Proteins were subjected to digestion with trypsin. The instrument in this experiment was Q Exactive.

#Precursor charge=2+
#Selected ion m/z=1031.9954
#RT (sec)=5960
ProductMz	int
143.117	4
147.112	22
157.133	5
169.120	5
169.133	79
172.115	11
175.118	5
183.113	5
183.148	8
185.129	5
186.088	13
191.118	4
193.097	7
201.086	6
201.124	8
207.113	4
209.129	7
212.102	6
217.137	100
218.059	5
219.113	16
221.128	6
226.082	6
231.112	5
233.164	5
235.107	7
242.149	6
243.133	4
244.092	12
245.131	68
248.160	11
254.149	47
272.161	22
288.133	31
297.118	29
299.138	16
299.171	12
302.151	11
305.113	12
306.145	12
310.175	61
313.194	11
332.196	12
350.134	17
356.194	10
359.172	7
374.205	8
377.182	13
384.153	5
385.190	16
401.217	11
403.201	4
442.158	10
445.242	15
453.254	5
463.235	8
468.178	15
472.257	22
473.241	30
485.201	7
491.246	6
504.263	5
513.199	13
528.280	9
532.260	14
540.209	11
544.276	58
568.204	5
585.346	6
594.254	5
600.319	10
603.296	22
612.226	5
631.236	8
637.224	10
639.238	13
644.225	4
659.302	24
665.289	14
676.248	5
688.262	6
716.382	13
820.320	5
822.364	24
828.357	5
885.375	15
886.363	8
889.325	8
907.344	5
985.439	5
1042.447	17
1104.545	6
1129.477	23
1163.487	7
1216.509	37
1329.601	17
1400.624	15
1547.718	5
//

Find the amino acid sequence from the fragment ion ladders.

At charge 2+, a precursor m/z of 1031.9954 gives a neutral mass of 2061.976 Da.

y series, reading in from the C-terminus, initial value water plus a proton (19.018):
y1 147.112: +128.094 = K
y2 310.175: +163.063 = Y
y3 473.241: +163.066 = Y
y4 544.276: +71.035 = A
y5 659.302: +115.026 = D
y6 822.364: +163.062 = Y
y7 985.439: +163.075 = Y
y8 1042.447: +57.008 = G
y9 1129.477: +87.030 = S
y10 1216.509: +87.032 = S
y11 1329.601: +113.092 = L/I
y12 1400.624: +71.023 = A
Subtracting the last y ion from MH+: 662.36 = a gap, not read here

Together the steps give <662.36>ALSSGYYDAYYK, with each open stretch written as its mass. Read L as L or I.

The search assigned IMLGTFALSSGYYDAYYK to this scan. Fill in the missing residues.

The gap of 662.36 is IMLGTF, calculated 662.346.
Peptide mass: 2061.976 Da (calculated).

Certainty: high, 99%
Peaks accounted for: 147.112 y1, 310.175 y2, 473.241 y3, 544.276 y4, 659.302 y5, 822.364 y6, 985.439 y7, 1042.447 y8, 1129.477 y9, 1216.509 y10, 1329.601 y11, 1400.624 y12, 1547.718 y13, 245.131 b2, 716.382 b7-H2O, 217.137 a2, 254.149 int(LGT-H2O), 272.161 int(LGT), 288.133 int(GTF-H2O), 302.151 int(MLG), 306.145 int(GTF), 332.196 int(FAL), 350.134 int(YDA), 377.182 int(GTFA), 384.153 int(GYY), 403.201 int(MLGT), 442.158 int(YYD), 513.199 int(YYDA)